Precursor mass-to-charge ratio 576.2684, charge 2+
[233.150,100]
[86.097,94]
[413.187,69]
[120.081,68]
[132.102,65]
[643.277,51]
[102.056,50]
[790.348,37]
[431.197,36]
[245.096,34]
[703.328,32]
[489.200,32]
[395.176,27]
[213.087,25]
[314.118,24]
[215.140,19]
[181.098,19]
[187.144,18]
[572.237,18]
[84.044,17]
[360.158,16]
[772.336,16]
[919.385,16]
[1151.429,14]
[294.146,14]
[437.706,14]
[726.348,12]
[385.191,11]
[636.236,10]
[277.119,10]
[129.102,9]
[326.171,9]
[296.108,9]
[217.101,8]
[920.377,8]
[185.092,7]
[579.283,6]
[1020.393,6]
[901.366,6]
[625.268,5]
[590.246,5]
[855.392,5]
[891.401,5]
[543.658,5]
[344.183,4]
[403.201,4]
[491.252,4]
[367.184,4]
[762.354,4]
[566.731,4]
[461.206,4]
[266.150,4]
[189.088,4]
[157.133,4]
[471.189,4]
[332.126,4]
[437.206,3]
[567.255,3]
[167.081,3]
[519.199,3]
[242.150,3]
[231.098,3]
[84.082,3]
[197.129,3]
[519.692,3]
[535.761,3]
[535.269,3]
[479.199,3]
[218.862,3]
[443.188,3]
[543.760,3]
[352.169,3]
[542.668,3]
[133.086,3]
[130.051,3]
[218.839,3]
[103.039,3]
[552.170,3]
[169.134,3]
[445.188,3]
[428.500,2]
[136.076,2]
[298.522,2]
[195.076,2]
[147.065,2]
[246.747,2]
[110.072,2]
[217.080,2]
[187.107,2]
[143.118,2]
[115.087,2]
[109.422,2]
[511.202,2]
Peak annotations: 132.102 y1 +L | 233.150 y2 +T | 245.096 b2 +M[Oxidation]P | 332.126 b3 +S | 431.197 b4 +V | 643.277 b6 +PD | 790.348 b7 +F | 919.385 b8 +E | 215.140 y2-H2O | 344.183 y3-H2O | 491.252 y4-H2O | 703.328 y6-H2O | 181.098 b2-CH4SO | 314.118 b3-H2O | 413.187 b4-H2O | 579.283 b6-CH4SO | 625.268 b6-H2O | 726.348 b7-CH4SO | 772.336 b7-H2O | 855.392 b8-CH4SO | 217.101 a2 | 403.201 a4 | 762.354 a7 | 167.081 internal PS-H2O | 169.134 internal VP-CO | 185.092 internal PS | 187.107 internal SV | 197.129 internal VP | 213.087 internal PD | 231.098 internal ET | 277.119 internal FE | 360.158 internal PDF | 489.200 internal PDFE | 590.246 internal PDFET | 84.044 imm(E-H2O) | 86.097 imm(L/I) | 102.056 imm(E) | 120.081 imm(F)
Peptide call: M[Oxidation]PSVPDFETL (confidence 99%)
Mods: oxidation on M1
Monoisotopic mass: 1150.5216 Da
Backbone bonds with an ion: 7 of 9
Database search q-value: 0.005
From protein: COP9 signalosome complex subunit 3 (COPS3, Q9UNS2)
Protein's organism: Homo sapiens

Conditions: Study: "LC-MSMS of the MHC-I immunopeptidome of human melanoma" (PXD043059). This sample is of Homo sapiens origin. The study maps the MHC class I immunopeptidome of human melanoma to identify tumor antigens for immunotherapy. HLA class I-bound peptides were immunopurified and sequenced by LC-MS/MS, and the peptides were identified against sample-specific databases built from RNA-sequencing. The deposited runs come from several melanoma samples (cell lines or tumor tissues), each injected once or twice, with no treatment groups. Conditions of this sample: extract: MHC class I immunoprecipitated peptides. Digestion enzyme: none used. Data acquired on orbitrap.